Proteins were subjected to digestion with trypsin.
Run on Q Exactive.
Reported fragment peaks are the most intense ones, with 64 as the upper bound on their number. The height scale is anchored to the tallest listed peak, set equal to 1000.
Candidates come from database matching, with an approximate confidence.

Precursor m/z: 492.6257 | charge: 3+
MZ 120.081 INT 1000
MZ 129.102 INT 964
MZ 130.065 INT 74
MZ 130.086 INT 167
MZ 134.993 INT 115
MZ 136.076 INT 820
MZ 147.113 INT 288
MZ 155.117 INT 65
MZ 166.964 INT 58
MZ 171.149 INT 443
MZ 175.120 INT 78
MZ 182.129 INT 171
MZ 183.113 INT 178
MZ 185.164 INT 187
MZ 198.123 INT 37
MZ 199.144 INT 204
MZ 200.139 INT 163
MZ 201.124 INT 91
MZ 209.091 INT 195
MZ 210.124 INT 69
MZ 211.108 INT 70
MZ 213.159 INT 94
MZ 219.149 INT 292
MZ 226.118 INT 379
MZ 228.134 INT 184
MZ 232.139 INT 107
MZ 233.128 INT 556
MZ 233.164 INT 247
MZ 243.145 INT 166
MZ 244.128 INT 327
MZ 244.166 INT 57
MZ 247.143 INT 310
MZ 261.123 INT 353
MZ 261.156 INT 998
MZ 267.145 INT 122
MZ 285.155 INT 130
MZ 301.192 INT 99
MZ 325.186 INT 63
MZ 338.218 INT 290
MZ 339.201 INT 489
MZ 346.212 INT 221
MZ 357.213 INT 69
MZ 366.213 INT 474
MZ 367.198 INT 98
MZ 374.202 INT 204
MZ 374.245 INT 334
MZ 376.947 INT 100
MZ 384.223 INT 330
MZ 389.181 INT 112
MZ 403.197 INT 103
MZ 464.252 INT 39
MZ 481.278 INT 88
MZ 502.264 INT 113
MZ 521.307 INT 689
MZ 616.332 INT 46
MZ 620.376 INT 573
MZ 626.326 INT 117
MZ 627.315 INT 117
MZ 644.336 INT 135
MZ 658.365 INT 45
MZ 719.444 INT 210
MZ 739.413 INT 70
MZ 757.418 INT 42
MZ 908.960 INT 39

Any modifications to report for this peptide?
No modifications to list.

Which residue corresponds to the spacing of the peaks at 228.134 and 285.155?
A difference of 57.021 is observed; it matches glycine (G), residue mass 57.021.

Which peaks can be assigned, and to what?
y1 +K 147.113, y2 +N 261.156, y4 +FL 521.307, y5 +V 620.376, y6 +V 719.444, b2 +QV 228.134, b3 +G 285.155, b4 +V 384.223, b5 +P 481.278, b6 +Y 644.336, b7 +L 757.418, y1-H2O 129.102, y1-NH3 130.086, y2-H2O 243.145, y2-NH3 244.128, y3-NH3 357.213, b2-H2O 210.124, b2-NH3 211.108, b3-H2O 267.145, b4-H2O 366.213, b4-NH3 367.198, b5-NH3 464.252, b6-H2O 626.326, b6-NH3 627.315, b7-H2O 739.413, a2 200.139, int(VV-CO) 171.149, int(LV-CO) 185.164, int(VV) 199.144, int(LV) 213.159, int(VF-CO) 219.149, int(PY-CO) 233.128, int(VF) 247.143, int(PY) 261.123, int(VVF) 346.212, immonium F 120.081, immonium Y 136.076

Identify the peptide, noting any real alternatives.
QVGVPYLVVFLNK, high

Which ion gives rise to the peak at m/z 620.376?
At m/z 620.376: y5, corresponding to the last 5 residues (VFLNK), charge 1+.

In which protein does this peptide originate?
Elongation factor Tu (tuf, A0A0B6AH72), residues 126 to 138.